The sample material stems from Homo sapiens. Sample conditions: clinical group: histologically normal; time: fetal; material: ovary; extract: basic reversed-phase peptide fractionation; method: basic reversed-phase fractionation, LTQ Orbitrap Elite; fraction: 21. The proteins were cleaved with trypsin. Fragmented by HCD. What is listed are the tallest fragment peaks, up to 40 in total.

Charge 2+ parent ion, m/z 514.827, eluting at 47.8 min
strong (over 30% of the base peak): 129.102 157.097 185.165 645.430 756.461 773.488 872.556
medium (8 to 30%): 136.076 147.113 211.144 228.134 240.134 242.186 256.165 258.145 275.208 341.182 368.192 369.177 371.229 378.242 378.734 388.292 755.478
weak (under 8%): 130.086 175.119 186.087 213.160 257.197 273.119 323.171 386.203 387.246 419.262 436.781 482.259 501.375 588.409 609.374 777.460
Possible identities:
* (carb)-LVQGSILKK (prob. 0.99)
Molecular formula: C46H85N13O13
Backbone bonds with an ion: 8 of 8
Protein: Proliferating cell nuclear antigen (PCNA, P12004)
Position in protein: 6-14
Observed mass: 1027.639 Da
Order taken from the database: none
What each peak is: {"129.10": "a1", "157.10": "b1", "645.43": "y6", "773.49": "y7", "756.46": "y7-NH3", "872.56": "y8", "275.21": "y2", "378.73": "y7-NH3^2+", "388.29": "y3", "378.24": "y7-H2O^2+", "242.19": "int LK", "228.13": "int VQ", "240.13": "int GSI-H2O", "147.11": "y1", "256.17": "b2", "755.48": "y7-H2O", "371.23": "int GSIL", "258.15": "int GSI", "130.09": "y1-NH3", "386.20": "int QGSI", "436.78": "y8^2+", "273.12": "int QGS", "588.41": "y5", "186.09": "int QG", "257.20": "y2-H2O", "501.38": "y4", "387.25": "y7^2+"}